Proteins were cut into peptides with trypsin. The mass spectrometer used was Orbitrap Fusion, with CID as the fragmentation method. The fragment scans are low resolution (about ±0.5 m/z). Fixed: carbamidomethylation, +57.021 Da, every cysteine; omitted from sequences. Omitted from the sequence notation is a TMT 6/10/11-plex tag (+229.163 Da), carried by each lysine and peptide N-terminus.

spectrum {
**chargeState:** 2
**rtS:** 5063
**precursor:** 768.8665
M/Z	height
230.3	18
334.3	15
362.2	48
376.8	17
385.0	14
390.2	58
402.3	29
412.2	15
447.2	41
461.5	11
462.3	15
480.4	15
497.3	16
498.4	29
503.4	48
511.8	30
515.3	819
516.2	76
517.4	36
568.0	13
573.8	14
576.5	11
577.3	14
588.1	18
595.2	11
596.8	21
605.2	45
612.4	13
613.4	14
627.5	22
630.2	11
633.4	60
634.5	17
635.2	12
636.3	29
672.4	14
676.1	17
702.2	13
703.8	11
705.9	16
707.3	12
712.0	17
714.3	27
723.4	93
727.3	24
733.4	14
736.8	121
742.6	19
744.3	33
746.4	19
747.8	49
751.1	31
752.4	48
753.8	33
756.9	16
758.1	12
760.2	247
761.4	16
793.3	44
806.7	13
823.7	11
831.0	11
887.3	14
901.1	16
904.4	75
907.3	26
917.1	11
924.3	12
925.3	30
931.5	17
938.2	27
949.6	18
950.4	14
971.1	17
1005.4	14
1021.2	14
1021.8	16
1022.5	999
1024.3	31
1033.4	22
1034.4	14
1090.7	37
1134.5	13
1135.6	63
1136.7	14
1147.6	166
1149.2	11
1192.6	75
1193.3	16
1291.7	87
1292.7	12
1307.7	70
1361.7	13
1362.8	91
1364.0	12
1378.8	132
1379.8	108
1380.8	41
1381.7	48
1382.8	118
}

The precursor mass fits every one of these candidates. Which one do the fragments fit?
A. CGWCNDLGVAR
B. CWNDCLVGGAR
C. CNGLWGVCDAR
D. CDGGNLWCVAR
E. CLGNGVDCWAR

Answer: A
Ion types: b and y; matched: 18 for A, 7 for B, 8 for C, 8 for D and 10 for E.

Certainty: near certain, 99%
Assignments: b6 1022.5 | y5 515.3 | prec-H2O(2+) 760.2 | y10 1147.6 | b10 1362.8 | b9 1291.7 | y5 M+1 516.2 | y8 904.4 | b8 1192.6 | b7 1135.6 | b3 633.4 | b1 390.2 | a1 362.2 | a3 605.2 | b4 793.3 | b2 447.2 | y9 1090.7 | y7 744.3 | y5-NH3 498.4 | y4 402.3 | b5 907.3 | b3 M+1 634.5 | b7 M+1 1136.7 | b9 M+1 1292.7